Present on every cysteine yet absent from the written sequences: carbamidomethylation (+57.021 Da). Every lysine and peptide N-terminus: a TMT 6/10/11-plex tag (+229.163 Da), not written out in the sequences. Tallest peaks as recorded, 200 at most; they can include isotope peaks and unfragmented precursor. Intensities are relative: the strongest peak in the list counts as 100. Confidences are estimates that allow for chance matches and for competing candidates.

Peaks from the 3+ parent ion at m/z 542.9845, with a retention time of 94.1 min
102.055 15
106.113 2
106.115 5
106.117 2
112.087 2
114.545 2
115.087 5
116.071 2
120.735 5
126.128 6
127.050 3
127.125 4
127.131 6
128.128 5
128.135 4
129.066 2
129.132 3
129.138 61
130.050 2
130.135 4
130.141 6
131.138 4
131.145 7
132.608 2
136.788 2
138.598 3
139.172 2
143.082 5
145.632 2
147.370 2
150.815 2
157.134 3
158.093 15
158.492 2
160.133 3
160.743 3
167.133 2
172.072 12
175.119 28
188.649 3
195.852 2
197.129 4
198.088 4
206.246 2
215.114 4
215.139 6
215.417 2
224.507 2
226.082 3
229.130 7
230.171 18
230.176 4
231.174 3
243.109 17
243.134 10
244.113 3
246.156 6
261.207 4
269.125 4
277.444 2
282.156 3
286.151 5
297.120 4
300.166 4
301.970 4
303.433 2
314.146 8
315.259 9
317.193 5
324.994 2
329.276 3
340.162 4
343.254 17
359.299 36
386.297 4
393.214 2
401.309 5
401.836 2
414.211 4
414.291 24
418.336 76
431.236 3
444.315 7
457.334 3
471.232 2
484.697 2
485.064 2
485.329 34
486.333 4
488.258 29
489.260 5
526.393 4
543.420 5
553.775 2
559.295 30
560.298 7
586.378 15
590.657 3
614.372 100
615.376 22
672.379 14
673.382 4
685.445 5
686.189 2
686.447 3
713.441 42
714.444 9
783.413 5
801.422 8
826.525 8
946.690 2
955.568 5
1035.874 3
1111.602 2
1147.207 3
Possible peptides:
1. LAAEVLELAGNAAR (confident)
Elemental formula: C68[13C]4H124N19[15N]O22
Precursor error: +0.8 ppm
Measured neutral mass: 1625.932 Da
Identified fragments: imm E (102.055); imm R-NH3 (112.087); AA-CO internal (115.087); reporter (126.128); reporter (127.125); reporter (127.131); reporter (128.128); reporter (128.135); AG internal (129.066); reporter (129.132); reporter (129.138); reporter (130.135); reporter (130.141); reporter (131.138); reporter (131.145); AA internal (143.082); y1-NH3+ (158.093); GN internal (172.072); y1+ (175.119); LE-CO internal (215.139); y2-NH3+ (229.130); whole tag (230.171); whole tag isotope (231.174); AGN internal (243.109); LE internal (243.134); AGN internal isotope (244.113); y2+ (246.156); y3-NH3+ (300.166); AGNA internal (314.146); a1+ (315.259); y3+ (317.193); b1+ (343.254); a2+ (386.297); y4-NH3+ (414.211); b2+ (414.291); y4+ (431.236); a3+ (457.334); y5-NH3+ (471.232); b3+ (485.329); b3+ isotope (486.333); y5+ (488.258); y5+ isotope (489.260); y6+ (559.295); y6+ isotope (560.298); a4+ (586.378); b4+ (614.372); b4+ isotope (615.376); y7+ (672.379); y7+ isotope (673.382); a5+ (685.445); a5+ isotope (686.447); b5+ (713.441); b5+ isotope (714.444); y8-H2O+ (783.413); y8+ (801.422); b6+ (826.525); b7+ (955.568)

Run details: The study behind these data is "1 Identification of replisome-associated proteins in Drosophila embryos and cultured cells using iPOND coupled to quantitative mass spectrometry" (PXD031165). The sample was taken from Drosophila melanogaster. Experimental condition: material: whole embryos; time: 3-5 h after egg laying (post-MZT); extract: iPOND streptavidin pull-down of EdU-labelled nascent chromatin; multiplexed conditions: EdU pulse and thymidine chase replicates. Enzyme: trypsin. The peptide ions were fragmented by HCD.